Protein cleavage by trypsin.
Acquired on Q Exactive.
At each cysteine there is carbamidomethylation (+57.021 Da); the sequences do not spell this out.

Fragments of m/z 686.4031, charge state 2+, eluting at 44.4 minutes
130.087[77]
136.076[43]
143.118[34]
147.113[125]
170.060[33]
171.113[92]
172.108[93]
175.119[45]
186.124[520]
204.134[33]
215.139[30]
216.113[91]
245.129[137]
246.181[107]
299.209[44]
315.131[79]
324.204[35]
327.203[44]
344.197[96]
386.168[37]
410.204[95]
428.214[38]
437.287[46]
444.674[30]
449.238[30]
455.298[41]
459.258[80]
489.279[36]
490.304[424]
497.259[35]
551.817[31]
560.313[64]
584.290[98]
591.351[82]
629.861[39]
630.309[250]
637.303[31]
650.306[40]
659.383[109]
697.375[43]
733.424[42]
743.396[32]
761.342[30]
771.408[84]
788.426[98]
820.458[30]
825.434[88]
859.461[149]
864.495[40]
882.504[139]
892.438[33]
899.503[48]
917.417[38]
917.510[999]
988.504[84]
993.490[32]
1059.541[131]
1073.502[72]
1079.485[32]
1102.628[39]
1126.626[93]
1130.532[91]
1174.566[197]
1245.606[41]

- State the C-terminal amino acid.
  Residue: lysine (K).

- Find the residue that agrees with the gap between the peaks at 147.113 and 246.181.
  The match is valine (V): gap 99.068, residue mass 99.068.

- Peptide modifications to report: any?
  None.

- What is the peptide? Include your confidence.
  1. IGVGKPSAATPFVK (confidence 99%)

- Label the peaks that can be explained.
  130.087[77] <y1-NH3>
136.076[43] <?>
143.118[34] <a2>
147.113[125] <y1>
170.060[33] <?>
171.113[92] <b2>
172.108[93] <?>
175.119[45] <?>
186.124[520] <int(GK)>
204.134[33] <?>
215.139[30] <?>
216.113[91] <?>
245.129[137] <int(PF)>
246.181[107] <y2>
299.209[44] <a4>
315.131[79] <?>
324.204[35] <?>
327.203[44] <b4>
344.197[96] <int(PFV)>
386.168[37] <?>
410.204[95] <?>
428.214[38] <int(PSAAT)>
437.287[46] <b5-H2O>
444.674[30] <?>
449.238[30] <?>
455.298[41] <b5>
459.258[80] <y9^2+>
489.279[36] <?>
490.304[424] <y4>
497.259[35] <?>
551.817[31] <y11^2+>
560.313[64] <?>
584.290[98] <?>
591.351[82] <y5>
629.861[39] <y13^2+>
630.309[250] <?>
637.303[31] <?>
650.306[40] <?>
659.383[109] <?>
697.375[43] <?>
733.424[42] <y7>
743.396[32] <?>
761.342[30] <?>
771.408[84] <?>
788.426[98] <?>
820.458[30] <y8>
825.434[88] <?>
859.461[149] <?>
864.495[40] <b10-H2O>
882.504[139] <b10>
892.438[33] <?>
899.503[48] <y9-H2O>
917.417[38] <?>
917.510[999] <y9>
988.504[84] <?>
993.490[32] <?>
1059.541[131] <?>
1073.502[72] <?>
1079.485[32] <?>
1102.628[39] <y11>
1126.626[93] <b12>
1130.532[91] <?>
1174.566[197] <?>
1245.606[41] <?>